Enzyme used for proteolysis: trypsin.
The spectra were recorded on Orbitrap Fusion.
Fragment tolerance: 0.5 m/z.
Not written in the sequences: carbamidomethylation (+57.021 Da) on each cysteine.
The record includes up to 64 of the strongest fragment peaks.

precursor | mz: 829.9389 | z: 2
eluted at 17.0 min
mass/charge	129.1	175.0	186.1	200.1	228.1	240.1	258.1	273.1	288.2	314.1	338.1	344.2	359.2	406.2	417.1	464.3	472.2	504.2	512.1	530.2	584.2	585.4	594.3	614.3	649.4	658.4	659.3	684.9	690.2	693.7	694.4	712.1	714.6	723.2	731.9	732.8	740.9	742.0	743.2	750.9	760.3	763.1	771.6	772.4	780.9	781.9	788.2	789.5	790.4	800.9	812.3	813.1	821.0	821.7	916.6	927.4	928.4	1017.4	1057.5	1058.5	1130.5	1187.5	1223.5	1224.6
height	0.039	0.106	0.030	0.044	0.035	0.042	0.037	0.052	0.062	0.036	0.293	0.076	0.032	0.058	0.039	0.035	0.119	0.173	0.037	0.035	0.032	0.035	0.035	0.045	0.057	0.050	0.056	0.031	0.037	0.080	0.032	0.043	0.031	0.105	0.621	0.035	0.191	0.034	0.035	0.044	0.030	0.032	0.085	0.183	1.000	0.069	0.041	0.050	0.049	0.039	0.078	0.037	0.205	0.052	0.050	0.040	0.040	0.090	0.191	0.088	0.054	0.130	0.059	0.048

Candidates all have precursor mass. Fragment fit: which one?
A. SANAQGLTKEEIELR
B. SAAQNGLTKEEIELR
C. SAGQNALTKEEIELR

A fits best. The b and y ion matches total 18 for A, 14 for B and 13 for C.

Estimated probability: 99%
Ions assigned: y1 (175.0), b3 (273.1), y2 (288.2), b4 (344.2), y3 (417.1), b5 (472.2), b6-NH3 (512.1), y4 (530.2), y10++ (594.3), a7 (614.3), y11++ (658.4), y5 (659.3), y12++ (693.7), b8 (743.2), y13++ (750.9), y6 (788.2), parent-H2O++ (821.0), y7 (916.6), y8 (1017.4), y9 (1130.5), y10 (1187.5)